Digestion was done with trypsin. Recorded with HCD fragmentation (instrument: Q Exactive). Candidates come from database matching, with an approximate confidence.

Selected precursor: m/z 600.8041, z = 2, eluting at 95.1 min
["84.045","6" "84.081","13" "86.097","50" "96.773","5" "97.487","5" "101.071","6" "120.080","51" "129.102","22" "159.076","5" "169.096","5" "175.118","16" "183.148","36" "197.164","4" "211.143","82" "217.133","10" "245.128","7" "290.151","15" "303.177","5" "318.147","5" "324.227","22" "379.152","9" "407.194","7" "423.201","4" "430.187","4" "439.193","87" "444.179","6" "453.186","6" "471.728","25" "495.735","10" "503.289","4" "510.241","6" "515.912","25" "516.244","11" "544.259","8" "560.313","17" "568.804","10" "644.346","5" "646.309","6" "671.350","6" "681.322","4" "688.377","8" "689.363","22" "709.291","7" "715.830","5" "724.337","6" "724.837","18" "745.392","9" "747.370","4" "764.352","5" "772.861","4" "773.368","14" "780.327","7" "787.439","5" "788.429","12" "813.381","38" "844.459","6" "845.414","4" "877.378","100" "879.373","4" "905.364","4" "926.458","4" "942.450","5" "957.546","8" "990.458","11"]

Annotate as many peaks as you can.
175.118 -> y1; 709.291 -> y7; 780.327 -> y8; 877.378 -> y9; 439.193 -> y9^2+; 990.458 -> y10; 495.735 -> y10^2+; 544.259 -> y11^2+; 211.143 -> b2; 324.227 -> b3; 813.381 -> y9-CH4SO; 407.194 -> y9-CH4SO^2+; 430.187 -> y9-H2O^2+; 183.148 -> a2; 568.804 -> parent-CH4SO^2+; 159.076 -> internal-AS; 169.096 -> internal-PA; 84.045 -> E-H2O immonium; 86.097 -> L/I immonium

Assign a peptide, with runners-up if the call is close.
1. LPIPASM(+15.99)GGGER | 99%

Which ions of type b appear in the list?
b2 and b3.

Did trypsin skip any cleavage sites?
Missed sites: 0.